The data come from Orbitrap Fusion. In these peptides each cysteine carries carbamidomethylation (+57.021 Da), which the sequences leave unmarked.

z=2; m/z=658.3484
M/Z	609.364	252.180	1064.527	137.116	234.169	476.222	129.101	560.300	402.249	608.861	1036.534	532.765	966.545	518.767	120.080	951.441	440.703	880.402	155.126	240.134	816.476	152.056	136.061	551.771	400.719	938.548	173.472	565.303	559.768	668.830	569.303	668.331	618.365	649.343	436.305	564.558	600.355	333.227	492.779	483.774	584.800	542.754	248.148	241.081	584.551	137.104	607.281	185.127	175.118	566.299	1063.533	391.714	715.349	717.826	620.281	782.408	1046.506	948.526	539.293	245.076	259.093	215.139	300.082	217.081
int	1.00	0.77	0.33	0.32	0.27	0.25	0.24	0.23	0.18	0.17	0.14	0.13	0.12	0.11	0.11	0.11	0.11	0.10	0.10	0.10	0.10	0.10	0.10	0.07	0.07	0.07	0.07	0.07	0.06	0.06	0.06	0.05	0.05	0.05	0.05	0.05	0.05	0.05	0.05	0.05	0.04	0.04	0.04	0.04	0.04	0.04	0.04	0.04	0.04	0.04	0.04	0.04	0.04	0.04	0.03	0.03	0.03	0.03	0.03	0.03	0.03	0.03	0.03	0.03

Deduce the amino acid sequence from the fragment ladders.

The uncharged mass of the precursor at m/z 658.3484 (2+) is 1314.682 Da.

y-ion ladder, read starting at the C-terminus, from H2O plus a proton (19.018):
y1 155.126: +136.108 = K(+8.01)
y2 252.180: +97.054 = P
y4 436.305: +184.125 = a gap, perhaps A + L/I
y(n) 816.476: +380.171 = a stretch of undetermined residues
Delta (MH+ - last y): 499.21 = a stretch of undetermined residues

b series | from N-terminus | start H+ (1.007):
b(n) 333.227: +332.220 = a stretch of undetermined residues
b(n) 880.402: +547.175 = a stretch of undetermined residues
b(n) 951.441: +71.039 = A
b(n) 1064.527: +113.086 = L/I
How far from the last b ion to MH+ minus water? 233.15 = a stretch of undetermined residues

Joining the ladders at b 333.227 and y 816.476: 166.99 = S(+79.97)

Sequence with mass gaps: [gap 332.220]S[Phospho][gap 380.171]ALPK[Label:13C(6)15N(2)]. L is written for L/I.

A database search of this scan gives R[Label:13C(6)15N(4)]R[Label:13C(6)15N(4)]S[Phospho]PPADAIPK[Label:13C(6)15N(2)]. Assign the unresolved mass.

- R[Label:13C(6)15N(4)]R[Label:13C(6)15N(4)]: calculated 332.219, observed 332.220
- PPAD: calculated 380.170, observed 380.171
The peptide's calculated mass is 1314.680 Da.

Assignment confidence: 99%
Ions assigned: 155.126: y1 +K[Label:13C(6)15N(2)]; 252.180: y2 +P; 436.305: y4 +AI; 816.476: y8; 333.227: b2 +R[Label:13C(6)15N(4)]R[Label:13C(6)15N(4)]; 880.402: b7; 440.703: b7^2; 951.441: b8 +A; 476.222: b8^2; 1064.527: b9 +I; 532.765: b9^2; 137.116: y1-H2O; 234.169: y2-H2O; 566.299: y10-H2O^2; 402.249: b3-H3PO4; 782.408: b7-H3PO4; 391.714: b7-H3PO4^2; 966.545: b9-H3PO4; 1046.506: b9-H2O; 483.774: b9-H3PO4^2; 1036.534: a9; 609.364: precursor-H3PO4^2; 649.343: precursor-H2O^2; 185.127: int AI; 565.303: int PPADAI